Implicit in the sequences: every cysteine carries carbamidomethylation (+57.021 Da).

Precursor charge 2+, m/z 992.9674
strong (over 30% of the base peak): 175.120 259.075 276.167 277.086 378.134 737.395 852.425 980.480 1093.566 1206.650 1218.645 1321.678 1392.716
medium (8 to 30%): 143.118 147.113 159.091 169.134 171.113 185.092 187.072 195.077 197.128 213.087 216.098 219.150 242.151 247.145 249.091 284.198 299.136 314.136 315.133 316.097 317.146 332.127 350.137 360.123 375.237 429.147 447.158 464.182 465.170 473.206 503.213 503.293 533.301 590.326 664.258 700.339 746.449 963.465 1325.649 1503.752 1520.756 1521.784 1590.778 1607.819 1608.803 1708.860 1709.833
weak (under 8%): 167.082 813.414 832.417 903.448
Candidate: M[+15.9949]ETSQADLLQDFSQVTR
Reliability: 99%
PTMs: oxidation on M1
Monoisotopic mass: 1983.9208 Da
Precursor mass error: -0.3 ppm
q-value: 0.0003
Source protein: Uncharacterized protein (NITMOv2_4574, A0A0K2GK18)
Location: 1-17
Protein's organism: Nitrospira moscoviensis
Measured neutral mass: 1983.920 Da
Interpreted peaks: 175.12 y_1, 276.17 y_2, 375.24 y_3, 503.29 y_4, 590.33 y_5, 737.40 y_6, 852.43 y_7, 980.48 y_8, 1093.57 y_9, 1206.65 y_10, 1321.68 y_11, 1392.72 y_12, 1607.82 y_14, 1708.86 y_15, 277.09 b_2, 378.13 b_3, 465.17 b_4, 664.26 b_6, 963.47 y_8-17, 1503.75 y_13-17, 1590.78 y_14-17, 213.09 b_2-64, 259.08 b_2-18, 314.14 b_3-64, 360.12 b_3-18, 447.16 b_4-18, 249.09 a_2, 350.14 a_3, 187.07 int AD, 216.10 int SQ, 242.15 int LQ, 299.14 int TSQ-18, 315.13 int QAD, 317.15 int TSQ

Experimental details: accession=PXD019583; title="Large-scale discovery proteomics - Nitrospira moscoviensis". The biological material was derived from Nitrospira moscoviensis. Experimental condition: strain: M-1; genome: NZ_CP011801.1; material: cells; medium: NOB mineral salts medium with nitrite; setting: membrane bioreactor, steady state; extract: membrane protein fraction (DDM solubilised). The sample was digested using trypsin. Note that the instrument was Q Exactive.